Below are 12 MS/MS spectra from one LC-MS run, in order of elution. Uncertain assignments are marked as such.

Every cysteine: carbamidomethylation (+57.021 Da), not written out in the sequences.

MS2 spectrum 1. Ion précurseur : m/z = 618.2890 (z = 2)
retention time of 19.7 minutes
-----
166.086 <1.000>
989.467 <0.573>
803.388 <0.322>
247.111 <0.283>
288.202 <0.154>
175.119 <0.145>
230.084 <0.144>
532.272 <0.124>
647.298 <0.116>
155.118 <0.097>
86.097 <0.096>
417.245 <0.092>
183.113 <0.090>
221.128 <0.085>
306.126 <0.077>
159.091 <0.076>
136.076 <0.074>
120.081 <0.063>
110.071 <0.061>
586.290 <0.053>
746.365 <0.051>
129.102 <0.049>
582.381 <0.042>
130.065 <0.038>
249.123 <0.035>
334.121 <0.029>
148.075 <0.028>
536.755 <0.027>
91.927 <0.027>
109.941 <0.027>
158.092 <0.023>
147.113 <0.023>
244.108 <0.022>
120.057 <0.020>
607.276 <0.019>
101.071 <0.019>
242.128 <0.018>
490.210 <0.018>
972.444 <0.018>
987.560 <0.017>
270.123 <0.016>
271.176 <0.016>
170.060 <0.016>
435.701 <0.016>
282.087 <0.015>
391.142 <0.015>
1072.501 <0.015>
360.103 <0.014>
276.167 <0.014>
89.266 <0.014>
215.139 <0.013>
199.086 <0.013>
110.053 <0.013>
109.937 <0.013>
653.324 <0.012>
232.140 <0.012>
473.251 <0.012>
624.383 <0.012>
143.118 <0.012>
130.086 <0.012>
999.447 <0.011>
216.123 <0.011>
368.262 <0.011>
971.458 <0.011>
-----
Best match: VM(ox)WGVDDEIR
Estimated confidence: 0.99
PTMs: oxidation on M2
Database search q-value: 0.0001
Peak identities: y1 (175.119); y2 (288.202); y3 (417.245); y4 (532.272); y5 (647.298); y6 (746.365); y7 (803.388); y8 (989.467); b2 (247.111); b4 (490.210); y1-NH3 (158.092); y2-NH3 (271.176); y8-H2O (971.458); y8-NH3 (972.444); y9-CH4SO (1072.501); b2-CH4SO (183.113); p-CH4SO++ (586.290); int. WG (244.108); int. M(ox)W-CO (306.126); int. M(ox)W (334.121); int. DDE (360.103); int. M(ox)WG (391.142); imm(L/I) (86.097); imm(W) (159.091)

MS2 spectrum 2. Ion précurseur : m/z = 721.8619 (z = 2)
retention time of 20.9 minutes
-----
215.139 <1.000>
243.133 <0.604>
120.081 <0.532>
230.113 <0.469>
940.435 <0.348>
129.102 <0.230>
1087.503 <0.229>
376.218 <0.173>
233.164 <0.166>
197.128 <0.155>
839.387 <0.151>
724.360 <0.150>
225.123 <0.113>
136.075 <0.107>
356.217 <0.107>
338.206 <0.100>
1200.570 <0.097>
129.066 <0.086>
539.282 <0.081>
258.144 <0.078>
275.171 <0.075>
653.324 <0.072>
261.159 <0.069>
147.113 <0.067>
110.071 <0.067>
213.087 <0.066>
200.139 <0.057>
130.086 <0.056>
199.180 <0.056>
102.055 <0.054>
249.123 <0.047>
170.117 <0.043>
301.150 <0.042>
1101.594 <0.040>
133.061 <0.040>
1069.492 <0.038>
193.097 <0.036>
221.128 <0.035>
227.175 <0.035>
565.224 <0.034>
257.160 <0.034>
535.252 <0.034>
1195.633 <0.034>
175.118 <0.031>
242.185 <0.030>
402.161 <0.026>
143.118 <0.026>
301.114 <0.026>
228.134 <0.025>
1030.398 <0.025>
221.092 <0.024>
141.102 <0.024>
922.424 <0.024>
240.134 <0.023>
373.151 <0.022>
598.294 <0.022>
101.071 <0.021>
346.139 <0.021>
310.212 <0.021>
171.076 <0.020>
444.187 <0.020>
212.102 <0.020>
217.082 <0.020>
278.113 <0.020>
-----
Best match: EILFTDANYTQK
Estimated confidence: 0.99
PTMs: none
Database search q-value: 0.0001
Peak identities: y1 (147.113); y2 (275.171); y3 (376.218); y4 (539.282); y5 (653.324); y6 (724.360); y7 (839.387); y8 (940.435); y9 (1087.503); b2 (243.133); b3 (356.217); y1-H2O (129.102); y1-NH3 (130.086); y2-H2O (257.160); y2-NH3 (258.144); y8-H2O (922.424); y9-H2O (1069.492); y9-H2O++ (535.252); b2-H2O (225.123); b3-H2O (338.206); a1 (102.055); a2 (215.139); int. IL-CO (199.180); int. TQ-H2O (212.102); int. TD (217.082); int. FT-CO (221.128); int. IL (227.175); int. TQ (230.113); int. LF-CO (233.164); int. FT (249.123); int. LF (261.159); int. NY (278.113); int. DAN (301.114); int. TDAN (402.161); imm(Q) (101.071); imm(F) (120.081); imm(Y) (136.075)

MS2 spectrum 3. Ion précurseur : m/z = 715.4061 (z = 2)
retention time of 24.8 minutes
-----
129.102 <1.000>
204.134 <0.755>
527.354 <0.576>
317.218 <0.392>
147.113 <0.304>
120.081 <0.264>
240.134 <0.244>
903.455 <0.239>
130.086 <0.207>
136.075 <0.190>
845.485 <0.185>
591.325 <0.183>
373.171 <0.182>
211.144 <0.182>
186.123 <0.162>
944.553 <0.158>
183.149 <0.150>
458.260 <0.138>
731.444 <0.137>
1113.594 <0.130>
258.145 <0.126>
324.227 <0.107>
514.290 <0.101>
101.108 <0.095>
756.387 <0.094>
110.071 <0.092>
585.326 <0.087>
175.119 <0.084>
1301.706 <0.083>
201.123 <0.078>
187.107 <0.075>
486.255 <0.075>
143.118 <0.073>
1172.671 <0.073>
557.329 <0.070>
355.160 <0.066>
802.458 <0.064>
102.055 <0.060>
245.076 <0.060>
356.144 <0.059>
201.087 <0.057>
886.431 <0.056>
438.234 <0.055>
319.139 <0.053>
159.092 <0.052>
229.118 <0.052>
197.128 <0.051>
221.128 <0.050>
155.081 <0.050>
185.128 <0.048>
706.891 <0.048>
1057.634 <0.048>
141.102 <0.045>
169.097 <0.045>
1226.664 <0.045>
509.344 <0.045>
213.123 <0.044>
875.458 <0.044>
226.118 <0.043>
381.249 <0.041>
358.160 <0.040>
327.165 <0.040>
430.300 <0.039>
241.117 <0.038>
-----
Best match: KEDIVNGFPLLGK
Estimated confidence: 0.99
PTMs: none
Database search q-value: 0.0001
Peak identities: y1 (147.113); y2 (204.134); y3 (317.218); y4 (430.300); y5 (527.354); y7 (731.444); y8 (845.485); y9 (944.553); y10 (1057.634); y11 (1172.671); y12 (1301.706); b2 (258.145); b3 (373.171); b4 (486.255); b5 (585.326); b7 (756.387); b8 (903.455); b10 (1113.594); y1-H2O (129.102); y1-NH3 (130.086); y2-H2O (186.123); y2-NH3 (187.107); b2-H2O (240.134); b2-NH3 (241.117); b3-H2O (355.160); b3-NH3 (356.144); b8-NH3 (886.431); a1 (101.108); a4 (458.260); a5 (557.329); a8 (875.458); p-NH3++ (706.891); int. PL-CO (183.149); int. DI-CO (201.123); int. PL (211.144); int. DI (229.118); int. ED (245.076); int. NGF (319.139); int. PLL (324.227); int. EDI (358.160); int. PLLG (381.249); imm(E) (102.055); imm(F) (120.081)

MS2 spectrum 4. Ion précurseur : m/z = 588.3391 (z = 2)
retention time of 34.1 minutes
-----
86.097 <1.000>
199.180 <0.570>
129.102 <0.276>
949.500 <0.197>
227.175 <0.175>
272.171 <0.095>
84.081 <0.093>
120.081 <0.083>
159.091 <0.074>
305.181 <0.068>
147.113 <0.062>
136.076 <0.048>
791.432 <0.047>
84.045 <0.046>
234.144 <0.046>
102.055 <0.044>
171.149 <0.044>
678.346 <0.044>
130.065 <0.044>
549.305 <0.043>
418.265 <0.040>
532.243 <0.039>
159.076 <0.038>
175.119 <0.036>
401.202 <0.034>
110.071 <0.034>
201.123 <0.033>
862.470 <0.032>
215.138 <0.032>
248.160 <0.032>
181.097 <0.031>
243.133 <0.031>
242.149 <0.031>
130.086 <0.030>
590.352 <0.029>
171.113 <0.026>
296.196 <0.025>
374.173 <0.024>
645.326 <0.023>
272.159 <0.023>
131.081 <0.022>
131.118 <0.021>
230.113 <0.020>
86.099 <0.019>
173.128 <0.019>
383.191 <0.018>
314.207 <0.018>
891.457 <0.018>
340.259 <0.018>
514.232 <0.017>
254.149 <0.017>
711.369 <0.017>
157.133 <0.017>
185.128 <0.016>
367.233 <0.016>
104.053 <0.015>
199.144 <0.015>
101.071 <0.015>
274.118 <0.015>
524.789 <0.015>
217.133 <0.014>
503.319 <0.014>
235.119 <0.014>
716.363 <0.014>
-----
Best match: LISALEMLASK
Estimated confidence: 0.99
PTMs: none
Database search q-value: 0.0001
Peak identities: y1 (147.113); y2 (234.144); y3 (305.181); y4 (418.265); y5 (549.305); y6 (678.346); y7 (791.432); y8 (862.470); y9 (949.500); b2 (227.175); b3 (314.207); y1-H2O (129.102); y1-NH3 (130.086); b3-H2O (296.196); b4-H2O (367.233); a2 (199.180); int. SA-CO (131.081); int. AL-CO (157.133); int. SA (159.076); int. IS-CO (173.128); int. AL (185.128); int. IS (201.123); int. LE-CO (215.138); int. LE (243.133); int. ISA-H2O (254.149); int. ISA (272.159); int. LEM (374.173); int. SALE (401.202); imm(E-H2O) (84.045); imm(K-NH3) (84.081); imm(L/I) (86.097); imm(E) (102.055); imm(M) (104.053)

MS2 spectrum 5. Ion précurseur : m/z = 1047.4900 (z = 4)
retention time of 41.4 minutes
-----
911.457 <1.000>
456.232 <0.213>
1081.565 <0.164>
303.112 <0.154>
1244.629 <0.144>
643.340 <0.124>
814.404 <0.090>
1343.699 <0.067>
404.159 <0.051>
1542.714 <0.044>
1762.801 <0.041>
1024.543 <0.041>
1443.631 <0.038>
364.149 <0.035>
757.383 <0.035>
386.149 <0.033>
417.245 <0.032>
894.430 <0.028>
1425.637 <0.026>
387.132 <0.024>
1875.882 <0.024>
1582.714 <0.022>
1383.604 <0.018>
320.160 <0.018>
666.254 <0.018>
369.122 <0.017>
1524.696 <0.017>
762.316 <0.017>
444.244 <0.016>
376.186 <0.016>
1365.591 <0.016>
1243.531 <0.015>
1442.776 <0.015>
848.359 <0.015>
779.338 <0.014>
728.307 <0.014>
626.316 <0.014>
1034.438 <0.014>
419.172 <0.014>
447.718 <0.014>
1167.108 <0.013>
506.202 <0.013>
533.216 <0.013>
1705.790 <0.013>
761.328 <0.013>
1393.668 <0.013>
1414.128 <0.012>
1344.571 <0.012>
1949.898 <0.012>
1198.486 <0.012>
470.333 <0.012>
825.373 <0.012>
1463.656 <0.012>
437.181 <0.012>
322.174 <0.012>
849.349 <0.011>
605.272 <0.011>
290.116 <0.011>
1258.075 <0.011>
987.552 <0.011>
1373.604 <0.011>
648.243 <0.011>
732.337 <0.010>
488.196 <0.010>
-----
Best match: NGMTFDLSWYSVPKEEEDKEEETVVYGIPGNPELER
Estimated confidence: 0.90
PTMs: none
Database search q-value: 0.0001
Peak identities: y3 (417.245); y5 (643.340); y5++ (322.174); y6 (757.383); y7 (814.404); y8 (911.457); y8++ (456.232); y9 (1024.543); y10 (1081.565); y11 (1244.629); y12 (1343.699); y24++ (1393.668); b3 (303.112); b4 (404.159); b6 (666.254); b7 (779.338); y5-NH3 (626.316); y8-NH3 (894.430); y8-NH3++ (447.718); b4-H2O (386.149); b4-NH3 (387.132); b5-H2O (533.216); b6-H2O (648.243); b7-H2O (761.328); b7-NH3 (762.316); b8-H2O (848.359); b8-NH3 (849.349); b9-H2O (1034.438); b10-NH3 (1198.486); b12-H2O (1383.604); b24-NH3++ (1414.128); b25-NH3++ (1463.656); int. GMT (290.116); int. VYG (320.160); int. TFD (364.149); int. FDL (376.186); int. SWY-H2O (419.172); int. SWY (437.181); int. PKEEED (728.307)

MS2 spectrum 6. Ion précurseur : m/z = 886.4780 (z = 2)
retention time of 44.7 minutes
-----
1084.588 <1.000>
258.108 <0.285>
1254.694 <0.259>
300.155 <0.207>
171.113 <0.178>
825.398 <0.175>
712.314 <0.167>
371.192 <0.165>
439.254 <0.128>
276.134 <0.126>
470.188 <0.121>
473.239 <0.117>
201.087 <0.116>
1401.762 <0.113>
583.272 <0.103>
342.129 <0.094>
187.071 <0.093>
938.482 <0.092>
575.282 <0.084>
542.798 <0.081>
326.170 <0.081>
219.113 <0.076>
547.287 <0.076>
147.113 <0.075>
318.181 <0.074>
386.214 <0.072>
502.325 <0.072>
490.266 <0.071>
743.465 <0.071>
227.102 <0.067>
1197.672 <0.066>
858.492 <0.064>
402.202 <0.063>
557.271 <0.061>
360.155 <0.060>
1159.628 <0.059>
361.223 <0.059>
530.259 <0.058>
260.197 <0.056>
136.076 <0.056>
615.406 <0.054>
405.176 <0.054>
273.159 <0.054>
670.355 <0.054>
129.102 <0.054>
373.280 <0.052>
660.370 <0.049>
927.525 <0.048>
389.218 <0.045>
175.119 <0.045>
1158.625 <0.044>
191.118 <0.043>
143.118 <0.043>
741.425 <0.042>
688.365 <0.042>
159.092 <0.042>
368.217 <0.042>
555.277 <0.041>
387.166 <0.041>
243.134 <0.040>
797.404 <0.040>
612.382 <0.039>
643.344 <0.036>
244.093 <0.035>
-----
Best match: LGEAFGLPEDQLELLK
Estimated confidence: 0.99
PTMs: none
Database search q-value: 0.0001
Peak identities: y1 (147.113); y2 (260.197); y3 (373.280); y4 (502.325); y5 (615.406); y6 (743.465); y7 (858.492); y9 (1084.588); y9++ (542.798); y10 (1197.672); y11 (1254.694); y12 (1401.762); b2 (171.113); b3 (300.155); b4 (371.192); b6 (575.282); b7 (688.365); y1-H2O (129.102); b6-H2O (557.271); b7-H2O (670.355); a2 (143.118); a6 (547.287); a7 (660.370); int. GE (187.071); int. AF-CO (191.118); int. EA (201.087); int. AF (219.113); int. PE (227.102); int. LE (243.134); int. DQ (244.093); int. GEA (258.108); int. AFG (276.134); int. FGL (318.181); int. PED (342.129); int. AFGL (389.218); int. GEAF (405.176); int. PEDQ (470.188); int. PEDQL (583.272); int. PEDQLE (712.314)

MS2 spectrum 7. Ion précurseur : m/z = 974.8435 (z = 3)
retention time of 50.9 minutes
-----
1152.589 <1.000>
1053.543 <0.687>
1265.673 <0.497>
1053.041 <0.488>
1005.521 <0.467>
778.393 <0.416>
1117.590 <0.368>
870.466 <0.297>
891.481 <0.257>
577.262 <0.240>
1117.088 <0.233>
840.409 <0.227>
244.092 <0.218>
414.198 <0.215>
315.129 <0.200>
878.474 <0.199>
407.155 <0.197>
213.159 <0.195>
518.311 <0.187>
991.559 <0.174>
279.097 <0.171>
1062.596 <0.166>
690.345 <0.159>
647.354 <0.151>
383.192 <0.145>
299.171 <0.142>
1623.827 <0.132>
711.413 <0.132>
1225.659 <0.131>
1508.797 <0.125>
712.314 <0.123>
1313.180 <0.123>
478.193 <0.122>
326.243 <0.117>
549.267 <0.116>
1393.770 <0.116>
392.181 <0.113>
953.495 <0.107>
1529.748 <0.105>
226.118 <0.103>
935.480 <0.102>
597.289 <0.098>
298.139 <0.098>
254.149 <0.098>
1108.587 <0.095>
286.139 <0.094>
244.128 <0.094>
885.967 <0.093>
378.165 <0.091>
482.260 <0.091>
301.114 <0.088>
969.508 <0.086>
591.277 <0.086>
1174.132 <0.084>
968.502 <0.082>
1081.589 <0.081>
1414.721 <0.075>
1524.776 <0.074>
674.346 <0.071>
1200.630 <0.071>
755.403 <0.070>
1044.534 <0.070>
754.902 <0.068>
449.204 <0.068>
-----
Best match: VAQDYIKPGVEVDDKIFNLMEMVIR
Estimated confidence: 0.99
PTMs: none
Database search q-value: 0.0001
Peak identities: y4 (518.311); y5 (647.354); y6 (778.393); y7 (891.481); y8 (1005.521); y9 (1152.589); y10 (1265.673); y11 (1393.770); y12 (1508.797); y12++ (754.902); y13 (1623.827); y18++ (1053.041); y19++ (1117.088); b3 (299.171); b4 (414.198); b5 (577.262); b6 (690.345); b11 (1200.630); b13 (1414.721); b14 (1529.748); b16++ (885.967); y18-NH3++ (1044.534); a5 (549.267); int. VI (213.159); int. QD (244.092); int. DK (244.128); int. PGV (254.149); int. DY (279.097); int. GVE (286.139); int. AQD (315.129); int. PGVE (383.192); int. DYI (392.181); int. QDY (407.155); int. AQDY (478.193); int. PGVEV (482.260); int. PGVEVD (597.289); y12++ iso1 (755.403); y18++ iso1 (1053.543); y19++ iso1 (1117.590)

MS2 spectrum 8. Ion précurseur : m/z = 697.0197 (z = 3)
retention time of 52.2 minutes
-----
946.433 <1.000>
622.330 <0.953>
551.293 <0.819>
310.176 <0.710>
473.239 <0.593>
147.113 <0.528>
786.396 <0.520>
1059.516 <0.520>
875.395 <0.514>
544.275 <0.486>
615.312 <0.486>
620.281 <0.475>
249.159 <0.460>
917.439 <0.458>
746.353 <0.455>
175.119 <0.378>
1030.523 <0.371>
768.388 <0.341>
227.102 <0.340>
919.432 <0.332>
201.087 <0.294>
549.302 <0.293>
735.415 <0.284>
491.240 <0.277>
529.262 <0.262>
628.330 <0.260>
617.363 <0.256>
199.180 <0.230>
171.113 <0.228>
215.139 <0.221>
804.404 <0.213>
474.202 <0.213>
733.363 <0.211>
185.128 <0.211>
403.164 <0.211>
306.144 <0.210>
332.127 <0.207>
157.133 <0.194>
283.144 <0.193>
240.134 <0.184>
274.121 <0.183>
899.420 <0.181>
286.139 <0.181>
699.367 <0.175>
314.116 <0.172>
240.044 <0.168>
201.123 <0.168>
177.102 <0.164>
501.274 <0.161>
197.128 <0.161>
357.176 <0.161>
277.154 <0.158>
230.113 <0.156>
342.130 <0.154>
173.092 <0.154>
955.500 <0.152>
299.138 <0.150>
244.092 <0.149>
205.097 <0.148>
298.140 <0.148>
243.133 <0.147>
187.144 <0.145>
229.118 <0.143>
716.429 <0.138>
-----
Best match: DKDAVVASMLIAEMAAYYK
Estimated confidence: 0.99
PTMs: none
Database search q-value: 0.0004
Peak identities: y1 (147.113); y2 (310.176); y3 (473.239); y4 (544.275); y5 (615.312); y6 (746.353); y7 (875.395); y8 (946.433); y9 (1059.516); b5 (529.262); b6 (628.330); b7 (699.367); b8 (786.396); b9 (917.439); b10 (1030.523); b2-NH3 (227.102); b3-NH3 (342.130); b8-H2O (768.388); b9-H2O (899.420); int. IA-CO (157.133); int. AV (171.113); int. AE-CO (173.092); int. IA (185.128); int. AE (201.087); int. MAA (274.121); int. DAV (286.139); int. AAY (306.144); int. AEM-H2O (314.116); int. AEM (332.127); int. AEMA (403.164)

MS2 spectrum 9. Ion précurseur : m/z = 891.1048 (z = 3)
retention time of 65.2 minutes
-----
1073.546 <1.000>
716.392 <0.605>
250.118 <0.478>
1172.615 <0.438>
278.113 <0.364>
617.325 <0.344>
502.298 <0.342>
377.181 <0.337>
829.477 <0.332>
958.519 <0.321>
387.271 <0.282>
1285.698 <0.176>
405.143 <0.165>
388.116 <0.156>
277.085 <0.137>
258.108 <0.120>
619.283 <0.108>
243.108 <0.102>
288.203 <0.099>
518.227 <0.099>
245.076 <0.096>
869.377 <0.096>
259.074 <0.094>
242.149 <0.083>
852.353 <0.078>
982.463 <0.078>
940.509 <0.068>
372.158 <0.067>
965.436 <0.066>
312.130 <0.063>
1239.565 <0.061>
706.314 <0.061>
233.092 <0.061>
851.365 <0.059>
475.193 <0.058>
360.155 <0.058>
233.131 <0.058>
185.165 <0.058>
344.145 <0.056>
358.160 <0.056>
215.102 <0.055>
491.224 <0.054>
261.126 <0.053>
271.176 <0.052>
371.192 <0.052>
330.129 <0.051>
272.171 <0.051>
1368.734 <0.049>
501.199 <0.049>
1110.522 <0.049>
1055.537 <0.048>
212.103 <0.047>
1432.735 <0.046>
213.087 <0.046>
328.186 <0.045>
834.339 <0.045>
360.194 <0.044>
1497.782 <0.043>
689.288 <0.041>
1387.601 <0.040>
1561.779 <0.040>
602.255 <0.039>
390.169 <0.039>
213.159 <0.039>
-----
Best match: NYVNQSYLQEM(ox)LVDEIVDDVLR
Estimated confidence: 0.99
PTMs: oxidation on M11
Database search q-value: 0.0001
Peak identities: y2 (288.203); y3 (387.271); y4 (502.298); y5 (617.325); y6 (716.392); y7 (829.477); y8 (958.519); y9 (1073.546); y10 (1172.615); y11 (1285.698); y12 (1432.735); y13 (1561.779); b2 (278.113); b3 (377.181); b4 (491.224); b5 (619.283); b6 (706.314); b7 (869.377); b8 (982.463); b9 (1110.522); b10 (1239.565); y2-NH3 (271.176); y8-H2O (940.509); y9-H2O (1055.537); y12-CH4SO (1368.734); y13-CH4SO (1497.782); b3-NH3 (360.155); b5-NH3 (602.255); b6-NH3 (689.288); b7-H2O (851.365); b7-NH3 (852.353); b8-NH3 (965.436); a2 (250.118); int. LV-CO (185.165); int. LV (213.159); int. VD (215.102); int. M(ox)L-CO (233.131); int. LQ (242.149); int. NQ (243.108); int. DE (245.076); int. QE (258.108); int. EM(ox)-H2O (259.074); int. M(ox)L (261.126); int. EM(ox) (277.085); int. LVD (328.186); int. VDD (330.129); int. VDE (344.145); int. DEI (358.160); int. M(ox)LV (360.194); int. LQE (371.192); int. EM(ox)L-H2O (372.158); int. EM(ox)L (390.169); int. QEM(ox) (405.143); int. LQEM(ox) (518.227)

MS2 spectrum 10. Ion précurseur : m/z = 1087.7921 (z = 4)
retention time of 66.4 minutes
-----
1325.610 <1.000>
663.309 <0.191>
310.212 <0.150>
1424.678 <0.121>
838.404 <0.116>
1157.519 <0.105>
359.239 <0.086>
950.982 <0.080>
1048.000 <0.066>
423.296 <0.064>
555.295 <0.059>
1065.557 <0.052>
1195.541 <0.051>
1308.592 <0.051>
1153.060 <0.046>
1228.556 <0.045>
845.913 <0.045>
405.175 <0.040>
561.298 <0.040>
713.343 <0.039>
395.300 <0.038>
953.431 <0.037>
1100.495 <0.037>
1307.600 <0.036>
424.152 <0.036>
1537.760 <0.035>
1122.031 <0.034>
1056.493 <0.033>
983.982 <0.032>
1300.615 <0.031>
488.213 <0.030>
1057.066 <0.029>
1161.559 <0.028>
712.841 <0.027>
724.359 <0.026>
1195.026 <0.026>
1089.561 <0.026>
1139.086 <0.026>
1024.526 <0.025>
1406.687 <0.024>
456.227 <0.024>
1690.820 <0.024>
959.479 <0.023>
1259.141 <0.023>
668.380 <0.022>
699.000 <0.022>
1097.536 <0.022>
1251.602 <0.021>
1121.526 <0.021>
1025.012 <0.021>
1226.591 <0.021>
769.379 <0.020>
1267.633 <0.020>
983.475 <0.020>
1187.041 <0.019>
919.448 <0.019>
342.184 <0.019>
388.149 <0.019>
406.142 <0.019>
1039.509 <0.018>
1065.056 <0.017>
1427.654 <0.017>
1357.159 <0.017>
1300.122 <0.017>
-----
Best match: VLPIPLM(ox)NVINGGVHADSGLDFQEFMIVPAGFDNYSDALR
Estimated confidence: 0.45
Other possibilities: VLPIPLMNVINGGVHADSGLDFQEFM(ox)IVPAGFDNYSDALR (confidence 0.40)
The doubt is over which residue is modified.
Peak identities, taking the likeliest candidate: y3 (359.239); y5 (561.298); y6 (724.359); y7 (838.404); y8 (953.431); y9 (1100.495); y10 (1157.519); y11 (1228.556); y12 (1325.610); y12++ (663.309); y13 (1424.678); y13++ (712.841); y14 (1537.760); y14++ (769.379); b3 (310.212); b4 (423.296); b21++ (1065.056); y12-H2O (1307.600); y12-NH3 (1308.592); a4 (395.300); int. FQE (405.175); int. PAGFD (488.213); y13++ iso1 (713.343)

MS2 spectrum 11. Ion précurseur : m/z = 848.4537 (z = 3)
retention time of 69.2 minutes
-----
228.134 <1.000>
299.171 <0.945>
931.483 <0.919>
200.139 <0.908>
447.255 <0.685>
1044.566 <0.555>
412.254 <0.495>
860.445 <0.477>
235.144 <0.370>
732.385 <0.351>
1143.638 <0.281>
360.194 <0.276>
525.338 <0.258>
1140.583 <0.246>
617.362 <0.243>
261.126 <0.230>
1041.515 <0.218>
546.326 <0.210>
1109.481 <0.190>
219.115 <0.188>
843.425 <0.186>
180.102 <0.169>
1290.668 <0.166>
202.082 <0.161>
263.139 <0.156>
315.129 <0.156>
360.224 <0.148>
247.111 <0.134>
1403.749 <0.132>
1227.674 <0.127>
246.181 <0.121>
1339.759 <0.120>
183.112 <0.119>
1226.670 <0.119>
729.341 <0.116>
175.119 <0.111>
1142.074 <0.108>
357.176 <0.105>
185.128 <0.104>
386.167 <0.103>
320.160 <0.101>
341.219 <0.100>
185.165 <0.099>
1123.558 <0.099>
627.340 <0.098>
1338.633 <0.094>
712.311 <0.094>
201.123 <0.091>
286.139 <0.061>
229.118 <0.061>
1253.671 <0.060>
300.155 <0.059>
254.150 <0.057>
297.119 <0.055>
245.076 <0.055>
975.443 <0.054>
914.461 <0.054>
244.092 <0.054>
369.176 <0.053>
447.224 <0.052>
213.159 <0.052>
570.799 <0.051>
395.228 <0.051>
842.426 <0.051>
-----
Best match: NIALLNSADEVIM(ox)VLAQDAVSNVK
Estimated confidence: 0.99
PTMs: oxidation on M13
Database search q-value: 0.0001
Peak identities: y2 (246.181); y3 (360.224); y4 (447.255); y5 (546.326); y6 (617.362); y7 (732.385); y8 (860.445); y9 (931.483); y10 (1044.566); y11 (1143.638); y12 (1290.668); y13 (1403.749); b2 (228.134); b3 (299.171); b4 (412.254); b5 (525.338); b10 (1041.515); b11 (1140.583); b12 (1253.671); y8-NH3 (843.425); y9-NH3 (914.461); y12-CH4SO (1226.670); y13-CH4SO (1339.759); b4-NH3 (395.228); b11-NH3 (1123.558); a2 (200.139); int. IA (185.128); int. VI-CO (185.165); int. EV-CO (201.123); int. NS (202.082); int. VI (213.159); int. M(ox)V-CO (219.115); int. EV (229.118); int. QD (244.092); int. DE (245.076); int. M(ox)V (247.111); int. IM(ox) (261.126); int. DAV (286.139); int. AQD (315.129); int. LLN (341.219); int. VIM(ox) (360.194); int. AQDA (386.167); y12-CH4SO iso1 (1227.674)

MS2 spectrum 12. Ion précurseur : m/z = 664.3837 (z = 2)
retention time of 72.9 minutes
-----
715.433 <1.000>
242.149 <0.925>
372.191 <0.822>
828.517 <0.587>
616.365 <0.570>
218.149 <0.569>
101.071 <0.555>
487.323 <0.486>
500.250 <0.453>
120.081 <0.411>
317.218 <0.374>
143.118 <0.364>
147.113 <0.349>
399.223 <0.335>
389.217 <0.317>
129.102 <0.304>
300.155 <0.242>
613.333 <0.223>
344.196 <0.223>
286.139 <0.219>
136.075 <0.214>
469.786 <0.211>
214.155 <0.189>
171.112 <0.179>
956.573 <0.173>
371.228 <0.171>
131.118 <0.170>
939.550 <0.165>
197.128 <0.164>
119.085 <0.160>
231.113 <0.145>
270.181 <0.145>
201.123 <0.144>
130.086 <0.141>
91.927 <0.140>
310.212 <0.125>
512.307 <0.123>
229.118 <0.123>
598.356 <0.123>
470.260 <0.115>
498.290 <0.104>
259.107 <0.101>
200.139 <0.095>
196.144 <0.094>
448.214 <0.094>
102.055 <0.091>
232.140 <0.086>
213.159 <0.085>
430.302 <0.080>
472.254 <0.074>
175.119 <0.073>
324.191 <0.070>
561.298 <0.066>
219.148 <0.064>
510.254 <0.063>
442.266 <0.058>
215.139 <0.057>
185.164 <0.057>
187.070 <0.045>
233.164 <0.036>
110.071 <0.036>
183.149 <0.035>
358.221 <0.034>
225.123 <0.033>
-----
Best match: (pyro)-QFLQIVEGLVAK
Estimated confidence: 0.99
PTMs: cyclisation to pyroglutamate on the N-terminus
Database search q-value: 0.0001
Peak identities: y1 (147.113); y2 (218.149); y3 (317.218); y4 (430.302); y5 (487.323); y6 (616.365); y7 (715.433); y7++ (358.221); y8 (828.517); y9 (956.573); b2 (259.107); b3 (372.191); b4 (500.250); b5 (613.333); y1-H2O (129.102); y1-NH3 (130.086); y2-H2O (200.139); y2-NH3 (201.123); y6-H2O (598.356); y9-NH3 (939.550); y9-H2O++ (469.786); a2 (231.113); a3 (344.196); a4 (472.254); int. GL-CO (143.118); int. GL (171.112); int. IV-CO (185.164); int. EG (187.070); int. IV (213.159); int. LQ-CO (214.155); int. VE (229.118); int. LQ (242.149); int. GLV (270.181); int. VEG (286.139); int. EGL (300.155); int. FLQ (389.217); int. IVEG (399.223); int. QIVE (470.260); imm(Q) (101.071); imm(E) (102.055); imm(F) (120.081)

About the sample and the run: Conditions of this sample: organism: SEM1b microbial consortium (Ruminiclostridium thermocellum, Coprothermobacter proteolyticus, Methanothermobacter thermautotrophicus and others); material: cells from culture; medium: spruce cellulose medium; time: 18 h. Cleaved with trypsin. Spectra were recorded on Q Exactive using HCD fragmentation.